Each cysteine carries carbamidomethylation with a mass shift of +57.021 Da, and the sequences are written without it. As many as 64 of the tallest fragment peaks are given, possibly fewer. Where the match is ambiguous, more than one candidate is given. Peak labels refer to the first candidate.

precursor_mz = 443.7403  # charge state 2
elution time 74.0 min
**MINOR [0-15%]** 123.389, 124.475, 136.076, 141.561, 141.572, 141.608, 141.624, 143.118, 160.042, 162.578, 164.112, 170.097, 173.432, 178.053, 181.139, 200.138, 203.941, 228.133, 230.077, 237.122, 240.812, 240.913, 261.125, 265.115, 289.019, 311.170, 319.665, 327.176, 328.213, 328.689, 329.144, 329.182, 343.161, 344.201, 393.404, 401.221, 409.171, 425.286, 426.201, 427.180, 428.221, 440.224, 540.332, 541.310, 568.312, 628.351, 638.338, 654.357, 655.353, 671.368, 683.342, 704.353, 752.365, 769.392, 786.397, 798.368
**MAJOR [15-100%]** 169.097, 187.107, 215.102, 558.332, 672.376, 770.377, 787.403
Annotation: y1 (181.139) | y2 (344.201) | y4 (558.332) | y5 (672.376) | y6 (787.403) | b2 (215.102) | b3 (329.144) | y1-NH3 (164.112) | y2-NH3 (327.176) | y3-NH3 (428.221) | y4-NH3 (541.310) | y5-NH3 (655.353) | y6-H2O (769.392) | y6-NH3 (770.377) | a2 (187.107) | int. NL-CO (200.138) | int. NL (228.133) | int. DN (230.077) | int. NLT-H2O (311.170) | int. NLT (329.182) | int. DNL (343.161) | immonium Y (136.076)
Potential peptides:
1. VDNLTYR(+6), 0.99
Molecular formula: C32[13C]6H61N11O13
Monoisotopic mass: 885.4652 Da
Mass error: +1.0 ppm
Explained intensity: 76%
Precursor neutral mass: 885.466 Da
Residues the ladder does not order: L4-T5

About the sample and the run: Sample species: Homo sapiens. The study captures proteins bound to CGG repeat RNA inside cells to find regulators of repeat-associated non-AUG (RAN) translation in FXTAS. HEK293T cells were SILAC-labelled, with light cells expressing a PP7-tagged AUG-nLuc control RNA, medium cells a CGG100 repeat RNA and heavy cells a GGGGCC70 repeat RNA. Tagged RNAs were pulled down via FLAG-tagged PP7 coat protein under basal conditions or after thapsigargin-induced stress, in two independent experiments. Sample details: strain: HEK293T; material: cells; extract: FLAG pull-down of PP7-tagged RNA. The sample was digested using trypsin. Spectra were recorded on Orbitrap Fusion using HCD fragmentation.